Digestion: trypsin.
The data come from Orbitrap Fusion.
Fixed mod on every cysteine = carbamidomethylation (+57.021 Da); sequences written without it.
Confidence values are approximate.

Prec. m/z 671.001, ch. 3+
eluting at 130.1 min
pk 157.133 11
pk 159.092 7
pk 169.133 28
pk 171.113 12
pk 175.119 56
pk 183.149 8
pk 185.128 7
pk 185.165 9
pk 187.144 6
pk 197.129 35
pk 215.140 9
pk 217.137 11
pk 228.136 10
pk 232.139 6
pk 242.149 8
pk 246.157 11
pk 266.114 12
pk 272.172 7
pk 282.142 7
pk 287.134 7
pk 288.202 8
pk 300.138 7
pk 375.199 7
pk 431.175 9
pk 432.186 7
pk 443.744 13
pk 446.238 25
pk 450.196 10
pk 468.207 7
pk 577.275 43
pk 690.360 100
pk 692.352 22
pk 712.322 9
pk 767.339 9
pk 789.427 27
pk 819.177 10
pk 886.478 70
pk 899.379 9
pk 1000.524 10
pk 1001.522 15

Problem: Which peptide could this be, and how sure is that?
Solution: EGPPSPMAMINPVIMAAER
Probability correct: 99%

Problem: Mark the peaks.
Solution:
y1	175.119
y3	375.199
y4	446.238
y5	577.275
y6	690.360
y7	789.427
y8	886.478
y8²⁺	443.744
y9	1000.524
b5	468.207
b8	767.339
y2-NH3	287.134
b3-H2O	266.114
b5-H2O	450.196
internal PV-CO	169.133
internal PV	197.129
internal IN	228.136
internal PPS	282.142
internal PMA	300.138
internal PMAM	431.175

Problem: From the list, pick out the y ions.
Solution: y1, y3, y4, y5, y6, y7, y8 and y9.